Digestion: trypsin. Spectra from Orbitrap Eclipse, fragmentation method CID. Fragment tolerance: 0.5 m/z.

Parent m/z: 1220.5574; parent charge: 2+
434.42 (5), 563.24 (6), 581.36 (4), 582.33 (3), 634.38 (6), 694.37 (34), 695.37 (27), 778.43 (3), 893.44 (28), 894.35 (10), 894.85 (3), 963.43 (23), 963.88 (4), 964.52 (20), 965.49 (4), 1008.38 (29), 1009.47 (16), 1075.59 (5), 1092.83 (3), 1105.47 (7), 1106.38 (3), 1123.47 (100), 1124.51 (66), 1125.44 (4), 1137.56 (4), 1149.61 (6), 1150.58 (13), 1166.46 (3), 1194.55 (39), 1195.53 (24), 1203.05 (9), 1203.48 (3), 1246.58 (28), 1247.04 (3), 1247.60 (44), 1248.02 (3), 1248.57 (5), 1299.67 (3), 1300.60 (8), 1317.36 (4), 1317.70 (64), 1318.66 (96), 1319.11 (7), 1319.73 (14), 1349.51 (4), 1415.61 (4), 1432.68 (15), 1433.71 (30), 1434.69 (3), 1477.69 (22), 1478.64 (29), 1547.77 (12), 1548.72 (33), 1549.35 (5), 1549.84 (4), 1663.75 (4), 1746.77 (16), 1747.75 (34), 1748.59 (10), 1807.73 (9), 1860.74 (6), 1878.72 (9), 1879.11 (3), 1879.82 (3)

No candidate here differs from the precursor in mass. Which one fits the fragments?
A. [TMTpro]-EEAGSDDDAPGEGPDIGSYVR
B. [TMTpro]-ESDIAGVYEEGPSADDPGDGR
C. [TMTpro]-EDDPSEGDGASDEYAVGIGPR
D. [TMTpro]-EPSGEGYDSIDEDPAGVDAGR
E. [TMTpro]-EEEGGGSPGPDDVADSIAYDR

A: [TMTpro]-EEAGSDDDAPGEGPDIGSYVR. For the b and y ions, the match counts are 19 for A, 1 for B, 3 for C, 1 for D and 5 for E.

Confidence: confident
Ions assigned:
- b1, 434.42
- y5, 581.36
- b3, 634.38
- y6, 694.37
- b5, 778.43
- b6, 893.44
- b6 iso1, 894.35
- y9, 963.43
- b7, 1008.38
- b7 iso1, 1009.47
- y10-NH3, 1075.59
- b8-H2O, 1105.47
- b8-H2O iso1, 1106.38
- b8, 1123.47
- b8 iso1, 1124.51
- y11, 1149.61
- a9, 1166.46
- b9, 1194.55
- b9 iso1, 1195.53
- y12, 1246.58
- y13-H2O, 1299.67
- y13-NH3, 1300.60
- y13, 1317.70
- y14-NH3, 1415.61
- y14, 1432.68
- b12, 1477.69
- y15, 1547.77
- b15, 1746.77
- y19-NH3, 1860.74